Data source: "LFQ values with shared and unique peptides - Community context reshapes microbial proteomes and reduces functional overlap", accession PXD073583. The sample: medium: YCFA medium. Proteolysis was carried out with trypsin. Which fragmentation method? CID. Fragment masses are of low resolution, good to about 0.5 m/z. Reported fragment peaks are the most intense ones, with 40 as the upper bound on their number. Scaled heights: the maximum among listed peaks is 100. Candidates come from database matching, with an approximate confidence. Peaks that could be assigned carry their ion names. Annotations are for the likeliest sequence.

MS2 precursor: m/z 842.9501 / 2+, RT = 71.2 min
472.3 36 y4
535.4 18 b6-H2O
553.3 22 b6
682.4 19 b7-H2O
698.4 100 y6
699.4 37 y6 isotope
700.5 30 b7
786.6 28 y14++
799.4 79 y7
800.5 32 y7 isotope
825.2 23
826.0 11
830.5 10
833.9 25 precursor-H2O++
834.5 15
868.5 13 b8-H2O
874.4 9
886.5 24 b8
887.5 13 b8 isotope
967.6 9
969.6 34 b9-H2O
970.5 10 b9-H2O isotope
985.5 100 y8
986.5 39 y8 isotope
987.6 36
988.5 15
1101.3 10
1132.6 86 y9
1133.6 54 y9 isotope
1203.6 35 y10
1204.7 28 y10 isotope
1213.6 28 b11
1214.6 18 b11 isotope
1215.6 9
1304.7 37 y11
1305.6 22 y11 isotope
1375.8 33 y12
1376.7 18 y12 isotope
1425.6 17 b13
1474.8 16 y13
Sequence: LPVATAFWTPEPDLK
Est. probability: 99%
Competing matches: n/a
Elemental formula: C81H121N17O22; Theoretical neutral mass: 1683.8872 Da; Precursor error: -0.9 ppm; Share of listed intensity explained: 88%; Bond coverage: 11 of 14; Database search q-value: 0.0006; Observed mass: 1683.886 Da